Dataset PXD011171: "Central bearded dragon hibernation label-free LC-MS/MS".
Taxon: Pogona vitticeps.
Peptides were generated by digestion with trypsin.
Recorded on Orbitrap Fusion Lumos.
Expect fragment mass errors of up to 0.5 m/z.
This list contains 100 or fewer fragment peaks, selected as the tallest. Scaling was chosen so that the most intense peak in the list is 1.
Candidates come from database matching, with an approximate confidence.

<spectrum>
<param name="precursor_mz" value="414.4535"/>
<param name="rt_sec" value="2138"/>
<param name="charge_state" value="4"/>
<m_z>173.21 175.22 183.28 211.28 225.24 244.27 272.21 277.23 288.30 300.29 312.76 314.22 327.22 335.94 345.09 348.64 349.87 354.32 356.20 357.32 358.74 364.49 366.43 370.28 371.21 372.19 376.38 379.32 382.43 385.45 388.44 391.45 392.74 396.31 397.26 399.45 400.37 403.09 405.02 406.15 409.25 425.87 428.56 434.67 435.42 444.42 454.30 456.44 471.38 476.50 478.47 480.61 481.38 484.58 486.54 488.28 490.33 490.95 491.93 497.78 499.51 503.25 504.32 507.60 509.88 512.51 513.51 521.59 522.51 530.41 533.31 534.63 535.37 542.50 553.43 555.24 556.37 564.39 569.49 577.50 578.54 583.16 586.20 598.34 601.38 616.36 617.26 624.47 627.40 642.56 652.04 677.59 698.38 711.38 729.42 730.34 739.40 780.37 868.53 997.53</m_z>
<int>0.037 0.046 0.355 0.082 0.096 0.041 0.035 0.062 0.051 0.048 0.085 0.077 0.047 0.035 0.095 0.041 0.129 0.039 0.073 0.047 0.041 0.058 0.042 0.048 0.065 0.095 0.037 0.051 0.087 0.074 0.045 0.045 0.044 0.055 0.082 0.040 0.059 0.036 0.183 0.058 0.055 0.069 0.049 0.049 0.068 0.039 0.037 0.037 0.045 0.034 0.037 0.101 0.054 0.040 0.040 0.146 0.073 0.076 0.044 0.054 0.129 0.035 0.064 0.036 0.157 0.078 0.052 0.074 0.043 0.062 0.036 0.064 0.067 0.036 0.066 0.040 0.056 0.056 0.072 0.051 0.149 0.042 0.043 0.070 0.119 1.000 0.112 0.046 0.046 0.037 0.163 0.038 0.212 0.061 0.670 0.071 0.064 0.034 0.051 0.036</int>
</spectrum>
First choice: GASHFSAEEDAHKLR - secure, 99%
Modified residues: none; Formula: C70H107N23O24; Theoretical neutral mass: 1653.7859 Da; Precursor mass error: -0.6 ppm; Bonds covered: 11 of 14; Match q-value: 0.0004; Neutral mass: 1653.785 Da; Residues whose order the peaks leave open: G1-A2, S6-A7, H12-K13
Peaks accounted for:
  175.22 y1
  288.30 y2
  312.76 y5²⁺
  480.61 y12³⁺
  499.51 y8²⁺
  509.88 y13³⁺
  553.43 y4
  578.54 y10²⁺
  624.47 y5
  652.04 y11²⁺
  739.40 y6
  868.53 y7
  997.53 y8